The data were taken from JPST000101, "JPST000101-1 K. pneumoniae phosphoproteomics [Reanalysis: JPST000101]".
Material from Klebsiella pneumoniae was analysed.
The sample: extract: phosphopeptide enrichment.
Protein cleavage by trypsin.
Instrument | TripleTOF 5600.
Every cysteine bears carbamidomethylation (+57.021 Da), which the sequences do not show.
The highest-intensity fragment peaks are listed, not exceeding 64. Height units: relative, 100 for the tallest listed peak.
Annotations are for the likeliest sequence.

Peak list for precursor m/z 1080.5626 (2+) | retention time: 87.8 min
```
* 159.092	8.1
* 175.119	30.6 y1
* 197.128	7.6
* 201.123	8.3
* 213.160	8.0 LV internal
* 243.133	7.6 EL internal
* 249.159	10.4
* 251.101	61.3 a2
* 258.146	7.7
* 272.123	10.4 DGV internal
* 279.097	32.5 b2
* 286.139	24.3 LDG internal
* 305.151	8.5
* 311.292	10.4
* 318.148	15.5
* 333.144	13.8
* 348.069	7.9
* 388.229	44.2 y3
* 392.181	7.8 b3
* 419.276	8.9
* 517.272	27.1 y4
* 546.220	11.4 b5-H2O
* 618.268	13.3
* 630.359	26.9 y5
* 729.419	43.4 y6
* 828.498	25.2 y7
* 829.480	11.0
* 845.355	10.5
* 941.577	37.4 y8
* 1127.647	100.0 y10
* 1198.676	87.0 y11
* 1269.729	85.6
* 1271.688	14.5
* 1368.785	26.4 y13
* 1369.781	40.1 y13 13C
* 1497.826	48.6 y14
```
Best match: DYLDGVEVAAGELVVLENVR - near certain
Mods: none | Molecular formula: C95H154N24O33 | Bond coverage: 13 of 19 | Residues the ladder does not order: D1-Y2, D4-V6, V8-A9, G11-E12, N18-V19